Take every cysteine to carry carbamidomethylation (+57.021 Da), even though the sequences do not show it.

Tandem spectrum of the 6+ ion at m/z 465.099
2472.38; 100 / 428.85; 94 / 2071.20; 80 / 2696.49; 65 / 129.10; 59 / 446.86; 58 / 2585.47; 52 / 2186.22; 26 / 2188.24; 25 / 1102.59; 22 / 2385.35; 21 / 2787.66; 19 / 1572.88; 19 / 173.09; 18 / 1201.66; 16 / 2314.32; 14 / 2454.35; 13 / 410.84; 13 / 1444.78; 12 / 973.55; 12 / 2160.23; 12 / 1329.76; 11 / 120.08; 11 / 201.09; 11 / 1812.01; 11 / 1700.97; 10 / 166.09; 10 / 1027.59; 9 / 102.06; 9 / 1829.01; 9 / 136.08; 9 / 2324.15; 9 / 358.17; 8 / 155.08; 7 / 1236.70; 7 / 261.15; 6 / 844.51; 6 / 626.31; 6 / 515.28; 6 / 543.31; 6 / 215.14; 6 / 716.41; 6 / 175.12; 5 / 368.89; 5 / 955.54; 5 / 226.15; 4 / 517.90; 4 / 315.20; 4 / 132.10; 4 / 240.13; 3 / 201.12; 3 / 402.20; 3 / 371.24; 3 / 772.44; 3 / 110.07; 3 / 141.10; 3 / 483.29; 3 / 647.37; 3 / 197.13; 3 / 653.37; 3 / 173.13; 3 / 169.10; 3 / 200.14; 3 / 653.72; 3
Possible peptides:
- AELSAKDLKEKKDKVEEKAGRKER 0.99
Explained intensity: 58%
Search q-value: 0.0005
Source protein: Parathymosin (Ptms, Q9D0J8)
Observed mass: 2784.550 Da
Stretches of unproven order: A1-E2, K9-E10, A19-E23
Assigned peaks: y21 (2472.38), y17 (2071.20), y23-H2O (2696.49), y22 (2585.47), y18 (2186.22), y9 (1102.59), y20 (2385.35), y13 (1572.88), a2 (173.09), y10 (1201.66), y19 (2314.32), y21-H2O (2454.35), y12 (1444.78), y8 (973.55), y11 (1329.76), b2 (201.09), y15-H2O (1812.01), y14 (1700.97), y17-NH3^2 (1027.59), E immonium (102.06), y21^2 (1236.70), y7 (844.51), y6 (716.41), y1 (175.12), y8-H2O (955.54), internal LS (201.12), internal SAKD (402.20), y16^3 (653.37), internal LS-CO (173.13), internal AK (200.14)

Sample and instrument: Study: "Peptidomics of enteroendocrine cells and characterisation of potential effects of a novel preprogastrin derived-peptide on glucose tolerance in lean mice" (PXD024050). The material is from Mus musculus. The spectra come from peptides that were not subjected to protease digestion. Note that the instrument was Q Exactive.